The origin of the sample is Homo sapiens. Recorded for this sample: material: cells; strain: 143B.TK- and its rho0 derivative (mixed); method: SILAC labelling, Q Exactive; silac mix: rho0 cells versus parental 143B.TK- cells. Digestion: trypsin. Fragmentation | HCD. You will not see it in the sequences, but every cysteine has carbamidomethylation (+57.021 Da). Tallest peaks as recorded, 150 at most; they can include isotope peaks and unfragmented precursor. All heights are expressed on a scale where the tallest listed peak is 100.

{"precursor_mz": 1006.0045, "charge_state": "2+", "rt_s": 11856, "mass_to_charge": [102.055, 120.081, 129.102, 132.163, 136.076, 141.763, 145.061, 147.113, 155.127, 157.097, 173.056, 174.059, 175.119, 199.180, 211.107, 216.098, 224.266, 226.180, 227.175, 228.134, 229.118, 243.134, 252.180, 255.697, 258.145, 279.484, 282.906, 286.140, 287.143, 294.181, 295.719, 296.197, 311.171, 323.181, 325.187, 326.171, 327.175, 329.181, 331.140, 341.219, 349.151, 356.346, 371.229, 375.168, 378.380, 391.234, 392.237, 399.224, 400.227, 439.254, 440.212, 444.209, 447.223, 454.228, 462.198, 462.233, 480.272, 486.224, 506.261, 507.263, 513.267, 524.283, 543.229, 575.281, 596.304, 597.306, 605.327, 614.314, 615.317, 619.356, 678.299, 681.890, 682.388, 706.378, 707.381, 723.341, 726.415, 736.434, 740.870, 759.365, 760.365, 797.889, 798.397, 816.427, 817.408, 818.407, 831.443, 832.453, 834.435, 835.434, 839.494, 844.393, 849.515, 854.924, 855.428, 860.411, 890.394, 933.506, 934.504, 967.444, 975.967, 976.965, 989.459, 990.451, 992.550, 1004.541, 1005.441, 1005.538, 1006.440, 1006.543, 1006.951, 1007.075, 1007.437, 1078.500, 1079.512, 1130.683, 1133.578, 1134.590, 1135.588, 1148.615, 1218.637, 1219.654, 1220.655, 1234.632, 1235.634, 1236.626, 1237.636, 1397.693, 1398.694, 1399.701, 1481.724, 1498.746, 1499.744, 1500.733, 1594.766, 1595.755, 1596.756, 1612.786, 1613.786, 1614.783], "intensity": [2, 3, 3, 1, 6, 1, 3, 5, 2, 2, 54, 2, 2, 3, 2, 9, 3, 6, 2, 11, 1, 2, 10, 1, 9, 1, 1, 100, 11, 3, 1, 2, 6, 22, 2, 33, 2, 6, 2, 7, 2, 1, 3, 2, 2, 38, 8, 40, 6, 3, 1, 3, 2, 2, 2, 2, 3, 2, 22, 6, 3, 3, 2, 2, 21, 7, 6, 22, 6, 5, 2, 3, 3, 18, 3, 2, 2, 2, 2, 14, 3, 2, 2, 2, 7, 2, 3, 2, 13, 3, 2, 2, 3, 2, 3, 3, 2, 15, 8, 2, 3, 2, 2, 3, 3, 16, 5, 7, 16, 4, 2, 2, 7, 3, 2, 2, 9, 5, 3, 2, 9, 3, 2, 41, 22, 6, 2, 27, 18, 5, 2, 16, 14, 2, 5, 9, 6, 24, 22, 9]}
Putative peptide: (+43.01)-EIINTYTEAVQTVDPFK
Certainty: confident, 99%
PTMs: carbamylation on the N-terminus
Chemical formula: C90H139N21O31
Theoretical neutral mass: 2009.9946 Da
From protein: Pre-mRNA-splicing factor SYF1 (XAB2, Q9HCS7)
Species: Homo sapiens
Observed mass: 2009.994 Da
Order not fixed by the main ion series: E8-A9
Ion assignments: 147.113 y1, 294.181 y2, 391.234 y3, 506.261 y4, 605.327 y5, 706.378 y6, 834.435 y7, 933.506 y8, 1133.578 y10, 1234.632 y11, 1397.693 y12, 1498.746 y13, 1612.786 y14, 173.056 b1, 286.140 b2, 399.224 b3, 513.267 b4, 614.314 b5, 1078.500 b9, 129.102 y1-H2O, 816.427 y7-H2O, 817.408 y7-NH3, 1481.724 y13-NH3, 740.870 y13-H2O 2+, 1594.766 y14-H2O, 1595.755 y14-NH3, 797.889 y14-H2O 2+, 854.924 y15-NH3 2+, 596.304 b5-H2O, 759.365 b6-H2O, 860.411 b7-H2O, 989.459 b8-H2O, 990.451 b8-NH3, 145.061 a1, 258.145 a2, 371.229 a3, 199.180 internal II-CO, 216.098 internal NT, 227.175 internal II, 228.134 internal IN, 311.171 internal INT-H2O, 329.181 internal INT, 341.219 internal IIN, 444.209 internal QTVD, 102.055 E immonium, 120.081 F immonium, 136.076 Y immonium, 174.059 b1 isotope, 287.143 b2 isotope, 392.237 y3 isotope, 400.227 b3 isotope, 507.263 y4 isotope, 597.306 b5-H2O isotope, 615.317 b5 isotope, 707.381 y6 isotope, 760.365 b6-H2O isotope, 798.397 y14-H2O 2+ isotope, 818.407 y7-NH3 isotope, 835.434 y7 isotope, 855.428 y15-NH3 2+ isotope, 934.504 y8 isotope, 1079.512 b9 isotope, 1134.590 y10 isotope, 1135.588 y10 2nd isotope, 1235.634 y11 isotope, 1398.694 y12 isotope, 1399.701 y12 2nd isotope, 1499.744 y13 isotope, 1596.756 y14-NH3 isotope, 1613.786 y14 isotope, 1614.783 y14 2nd isotope